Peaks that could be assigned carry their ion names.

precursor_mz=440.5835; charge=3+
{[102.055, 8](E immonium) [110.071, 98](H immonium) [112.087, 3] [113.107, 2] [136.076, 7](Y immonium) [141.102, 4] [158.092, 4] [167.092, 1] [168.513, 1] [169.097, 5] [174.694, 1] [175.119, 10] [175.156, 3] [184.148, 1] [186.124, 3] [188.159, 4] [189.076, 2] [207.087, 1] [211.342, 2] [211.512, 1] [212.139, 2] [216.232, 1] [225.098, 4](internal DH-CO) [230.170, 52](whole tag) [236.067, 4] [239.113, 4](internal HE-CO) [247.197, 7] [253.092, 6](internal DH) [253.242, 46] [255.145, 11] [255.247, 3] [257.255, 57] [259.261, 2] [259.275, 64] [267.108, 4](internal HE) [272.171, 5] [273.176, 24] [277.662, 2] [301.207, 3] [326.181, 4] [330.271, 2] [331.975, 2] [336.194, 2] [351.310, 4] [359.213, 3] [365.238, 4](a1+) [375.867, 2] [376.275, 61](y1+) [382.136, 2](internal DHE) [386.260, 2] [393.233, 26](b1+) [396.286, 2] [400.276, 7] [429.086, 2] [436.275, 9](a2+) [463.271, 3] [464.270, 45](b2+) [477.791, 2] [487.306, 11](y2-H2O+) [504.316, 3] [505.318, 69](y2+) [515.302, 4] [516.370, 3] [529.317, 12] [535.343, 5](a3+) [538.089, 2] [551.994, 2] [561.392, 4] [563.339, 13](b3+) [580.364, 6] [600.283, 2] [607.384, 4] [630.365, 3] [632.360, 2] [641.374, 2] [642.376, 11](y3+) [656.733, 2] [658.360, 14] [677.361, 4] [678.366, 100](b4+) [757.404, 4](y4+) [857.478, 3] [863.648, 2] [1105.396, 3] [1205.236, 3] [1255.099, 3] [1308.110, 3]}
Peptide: (+229.16)-YAVDHEK(+229.16), probability 98%
Modifications: a TMT 6/10/11-plex tag on the N-terminus and a TMT 6/10/11-plex tag on K7
Elemental formula: C54[13C]8H96N12[15N]2O17
Precursor error: -0.0 ppm
Matched intensity: 58%
Bonds covered: 6 of 6
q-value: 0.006
Species: Mytilus galloprovincialis

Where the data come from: Taxon: Mytilus galloprovincialis. Sample conditions: run type: fraction series; material: gills; mixed conditions: control, solvent control (acetone) and TDCPP 10 µg/L at 7 and 28 days; extract: high pH reversed-phase peptide fraction; fraction: fraction 3. Enzyme used for proteolysis: trypsin. Source instrument: LTQ Orbitrap Elite.